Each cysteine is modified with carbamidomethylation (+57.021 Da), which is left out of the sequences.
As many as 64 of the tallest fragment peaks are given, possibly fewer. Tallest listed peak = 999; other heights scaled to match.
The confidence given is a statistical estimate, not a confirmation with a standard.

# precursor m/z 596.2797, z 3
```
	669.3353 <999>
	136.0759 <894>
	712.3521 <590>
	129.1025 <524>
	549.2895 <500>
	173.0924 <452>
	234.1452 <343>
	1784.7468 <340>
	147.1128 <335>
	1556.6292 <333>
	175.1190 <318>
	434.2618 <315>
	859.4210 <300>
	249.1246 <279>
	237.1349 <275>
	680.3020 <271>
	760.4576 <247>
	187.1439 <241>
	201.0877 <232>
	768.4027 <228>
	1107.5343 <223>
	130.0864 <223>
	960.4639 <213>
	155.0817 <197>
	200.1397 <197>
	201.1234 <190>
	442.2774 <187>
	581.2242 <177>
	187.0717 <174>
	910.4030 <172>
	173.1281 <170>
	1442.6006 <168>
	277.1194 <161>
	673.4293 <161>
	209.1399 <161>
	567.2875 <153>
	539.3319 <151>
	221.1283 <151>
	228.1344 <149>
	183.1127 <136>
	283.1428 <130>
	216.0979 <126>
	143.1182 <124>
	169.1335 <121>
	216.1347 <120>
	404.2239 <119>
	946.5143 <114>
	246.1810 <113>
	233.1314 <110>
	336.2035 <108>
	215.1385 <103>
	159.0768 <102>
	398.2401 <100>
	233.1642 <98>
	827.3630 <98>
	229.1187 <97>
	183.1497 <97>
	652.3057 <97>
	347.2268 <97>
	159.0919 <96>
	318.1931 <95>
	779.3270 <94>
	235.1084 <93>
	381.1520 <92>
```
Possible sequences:
#1 AEQDHVFTFYDSLSK (almost certain)
PTMs: none
Formula: C81H115N19O27
Monoisotopic mass: 1785.8210 Da
Error: -2.1 ppm
Bond coverage: 11 of 14
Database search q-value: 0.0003
Measured neutral mass: 1785.817 Da
Peaks accounted for: 136.0759 [immonium Y], 712.3521 [y6], 129.1025 [y1-H2O], 549.2895 [y5], 173.0924 [a2], 234.1452 [y2], 147.1128 [y1], 434.2618 [y4], 859.4210 [y7], 680.3020 [b6], 201.0877 [b2], 1107.5343 [y9], 130.0864 [y1-NH3], 960.4639 [y8], 581.2242 [b5], 910.4030 [b8-H2O], 216.1347 [y2-H2O], 827.3630 [b7], 652.3057 [a6], 347.2268 [y3], 381.1520 [int. QDH]

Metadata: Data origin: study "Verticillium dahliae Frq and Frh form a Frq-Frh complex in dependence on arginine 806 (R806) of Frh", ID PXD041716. Taxon: Verticillium dahliae JR2. Sample details: strain: JR2; material: mycelium; medium: simulated xylem medium; time: 2 days; extract: GFP pull-down eluate. Cleavage enzyme: trypsin. Source instrument: Q Exactive HF. Note that fragments of known charge are reported as if singly charged.